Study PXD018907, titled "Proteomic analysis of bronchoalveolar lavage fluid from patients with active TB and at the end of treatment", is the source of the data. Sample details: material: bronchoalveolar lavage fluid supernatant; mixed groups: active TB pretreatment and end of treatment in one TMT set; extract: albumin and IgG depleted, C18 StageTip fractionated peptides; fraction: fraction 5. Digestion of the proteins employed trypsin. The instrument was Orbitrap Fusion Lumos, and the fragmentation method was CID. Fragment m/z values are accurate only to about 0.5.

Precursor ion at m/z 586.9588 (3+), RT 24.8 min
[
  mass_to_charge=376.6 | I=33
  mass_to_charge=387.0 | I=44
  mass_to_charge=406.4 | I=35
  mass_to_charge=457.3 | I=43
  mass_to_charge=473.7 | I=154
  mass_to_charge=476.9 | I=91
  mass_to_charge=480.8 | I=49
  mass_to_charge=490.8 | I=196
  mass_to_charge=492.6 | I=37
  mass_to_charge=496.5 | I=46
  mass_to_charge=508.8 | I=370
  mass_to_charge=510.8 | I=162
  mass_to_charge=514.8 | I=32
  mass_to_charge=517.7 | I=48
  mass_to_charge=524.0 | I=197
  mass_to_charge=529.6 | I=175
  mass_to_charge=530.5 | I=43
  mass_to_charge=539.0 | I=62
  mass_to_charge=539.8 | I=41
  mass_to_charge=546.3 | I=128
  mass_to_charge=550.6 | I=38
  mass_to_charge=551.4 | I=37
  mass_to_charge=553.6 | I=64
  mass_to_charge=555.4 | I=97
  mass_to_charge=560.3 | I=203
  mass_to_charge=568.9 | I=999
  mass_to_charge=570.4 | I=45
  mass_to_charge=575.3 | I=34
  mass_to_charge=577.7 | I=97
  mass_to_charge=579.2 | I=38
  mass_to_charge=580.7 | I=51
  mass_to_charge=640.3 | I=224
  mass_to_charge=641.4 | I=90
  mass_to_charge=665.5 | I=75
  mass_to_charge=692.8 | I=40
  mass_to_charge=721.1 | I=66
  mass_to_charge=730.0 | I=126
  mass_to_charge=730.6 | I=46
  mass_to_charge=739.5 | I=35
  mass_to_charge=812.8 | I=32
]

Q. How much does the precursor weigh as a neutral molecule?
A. With 1.00728 as the proton mass, (m/z − 1.00728) × 3 = 1757.855 Da.

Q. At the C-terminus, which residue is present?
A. Lysine, written K.

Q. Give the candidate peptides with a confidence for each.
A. TAQEGDHGSHVYTK(tmt)
Match confidence: 0.99

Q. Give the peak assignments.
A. 640.3 -> y3 +YTK(tmt), 665.5 -> y10++, 730.0 -> y11++ +E, 529.6 -> y12+++ +Q, 560.3 -> b11++, 510.8 -> b10++ or y7++, 641.4 -> y3 M+1

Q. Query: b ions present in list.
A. b11.